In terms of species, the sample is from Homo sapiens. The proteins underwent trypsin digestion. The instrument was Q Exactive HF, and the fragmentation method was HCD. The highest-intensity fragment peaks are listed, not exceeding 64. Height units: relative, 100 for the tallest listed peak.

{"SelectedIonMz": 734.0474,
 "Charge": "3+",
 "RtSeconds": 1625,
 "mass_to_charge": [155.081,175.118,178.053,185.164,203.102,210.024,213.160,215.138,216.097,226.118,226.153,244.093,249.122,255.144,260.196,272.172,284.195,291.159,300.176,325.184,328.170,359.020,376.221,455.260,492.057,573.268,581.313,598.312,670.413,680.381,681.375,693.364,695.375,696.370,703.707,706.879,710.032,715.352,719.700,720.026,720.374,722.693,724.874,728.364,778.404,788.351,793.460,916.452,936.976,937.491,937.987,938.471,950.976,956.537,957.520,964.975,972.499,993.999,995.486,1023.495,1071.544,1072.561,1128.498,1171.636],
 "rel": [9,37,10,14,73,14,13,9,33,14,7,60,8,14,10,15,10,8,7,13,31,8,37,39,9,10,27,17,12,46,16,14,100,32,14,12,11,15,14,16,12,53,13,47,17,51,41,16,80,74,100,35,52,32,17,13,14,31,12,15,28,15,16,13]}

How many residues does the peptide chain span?
A total of 18 residues.

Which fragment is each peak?
175.118	y1 +R
272.172	y2 +P
788.351	y6
573.268	y9++ +NSR
936.976	y16++
993.999	y17++ +N
328.170	b2 +[+57.0215]-RN
581.313	b5 +PGV
291.159	b5++
680.381	b6 +V
793.460	b7 +I
956.537	b8 +Y
706.879	b12++
964.975	b16++
255.144	y2-NH3
1128.498	y9-NH3
300.176	a2
728.364	p-NH3+++
376.221	internal VIY

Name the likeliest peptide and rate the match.
#1 [+57.0215]-RNPGVVIYVNSRPC[+57.0215]C[+57.0215]VPR 85%
#2 something else 15%

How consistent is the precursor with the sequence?
The calculated m/z equals 734.0457; accordingly, the error equals +2.3 ppm.

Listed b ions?
b2, b5, b6, b7, b8, b12 and b16.

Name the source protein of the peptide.
Large ribosomal subunit protein mL43 (MRPL43, Q8N983), residues 57 to 74.